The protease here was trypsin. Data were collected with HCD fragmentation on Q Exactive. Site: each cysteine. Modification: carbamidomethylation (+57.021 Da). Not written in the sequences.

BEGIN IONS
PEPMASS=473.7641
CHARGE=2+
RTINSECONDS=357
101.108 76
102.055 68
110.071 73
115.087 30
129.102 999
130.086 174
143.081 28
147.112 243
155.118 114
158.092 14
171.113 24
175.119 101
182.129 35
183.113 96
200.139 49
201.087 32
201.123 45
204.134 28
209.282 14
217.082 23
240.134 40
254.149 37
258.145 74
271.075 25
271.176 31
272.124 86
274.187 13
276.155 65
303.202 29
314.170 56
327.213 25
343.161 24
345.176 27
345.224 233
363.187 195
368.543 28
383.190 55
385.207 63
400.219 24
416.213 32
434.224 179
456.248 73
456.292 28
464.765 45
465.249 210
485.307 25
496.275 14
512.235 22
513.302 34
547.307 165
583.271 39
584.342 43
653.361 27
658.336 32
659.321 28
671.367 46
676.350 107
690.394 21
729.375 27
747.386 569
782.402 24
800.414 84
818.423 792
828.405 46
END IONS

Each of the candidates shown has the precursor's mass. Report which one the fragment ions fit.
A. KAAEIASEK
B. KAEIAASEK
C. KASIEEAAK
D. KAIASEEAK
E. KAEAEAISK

Answer: A
The number of matched b and y ions is 15 for A, 11 for B, 7 for C, 6 for D and 7 for E.

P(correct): 0.99
Peaks accounted for: a1 (101.108) | imm E (102.055) | internal-AA-CO (115.087) | y1-H2O (129.102) | y1-NH3 (130.086) | internal-AA (143.081) | y1 (147.112) | b2-H2O (182.129) | b2-NH3 (183.113) | b2 (200.139) | internal-AE (201.087) | internal-SE (217.082) | b3-NH3 (254.149) | y2-H2O (258.145) | b3 (271.176) | internal-AAE (272.124) | y2 (276.155) | internal-AEI (314.170) | y3-H2O (345.176) | y3 (363.187) | b4-NH3 (383.190) | internal-AAEI (385.207) | b4 (400.219) | y4-H2O (416.213) | y4 (434.224) | parent-NH3++ (465.249) | a5 (485.307) | b5-NH3 (496.275) | b5 (513.302) | y5 (547.307) | b6 (584.342) | b7-H2O (653.361) | y6-H2O (658.336) | y6-NH3 (659.321) | b7 (671.367) | y6 (676.350) | y7-H2O (729.375) | y7 (747.386) | b8-H2O (782.402) | b8 (800.414) | y8 (818.423)